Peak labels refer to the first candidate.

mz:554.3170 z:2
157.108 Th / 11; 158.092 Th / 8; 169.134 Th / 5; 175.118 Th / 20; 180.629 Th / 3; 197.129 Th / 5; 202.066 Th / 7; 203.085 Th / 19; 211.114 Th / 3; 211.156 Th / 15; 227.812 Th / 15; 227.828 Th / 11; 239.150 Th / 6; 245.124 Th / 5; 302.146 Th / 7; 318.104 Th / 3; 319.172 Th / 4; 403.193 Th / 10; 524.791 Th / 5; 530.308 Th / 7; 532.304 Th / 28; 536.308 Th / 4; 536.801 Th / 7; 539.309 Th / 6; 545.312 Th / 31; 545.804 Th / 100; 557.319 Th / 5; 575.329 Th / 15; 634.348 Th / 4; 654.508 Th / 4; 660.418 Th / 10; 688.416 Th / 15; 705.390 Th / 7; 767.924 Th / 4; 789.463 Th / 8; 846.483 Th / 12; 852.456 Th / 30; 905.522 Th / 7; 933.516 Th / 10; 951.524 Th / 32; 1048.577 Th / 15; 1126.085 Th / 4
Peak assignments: {"175.118": "y1", "319.172": "y3", "634.348": "y6", "705.390": "y7", "852.456": "y8", "951.524": "y9", "575.329": "b5", "688.416": "b6", "789.463": "b7", "846.483": "b8", "933.516": "b9", "157.108": "y1-H2O", "158.092": "y1-NH3", "245.124": "y2-NH3", "302.146": "y3-NH3", "403.193": "y4-NH3", "239.150": "b2-NH3", "557.319": "b5-H2O", "660.418": "a6", "905.522": "a9", "545.312": "p-H2O^2", "545.804": "p-NH3^2"}
Peptide call: RVFATITGSR, probability 0.99
Modified residues: none
Monoisotopic mass: 1106.6196 Da
Bonds covered: 9 of 9
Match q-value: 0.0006

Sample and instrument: The digesting enzyme was trypsin. The instrument used was Orbitrap Exploris 240.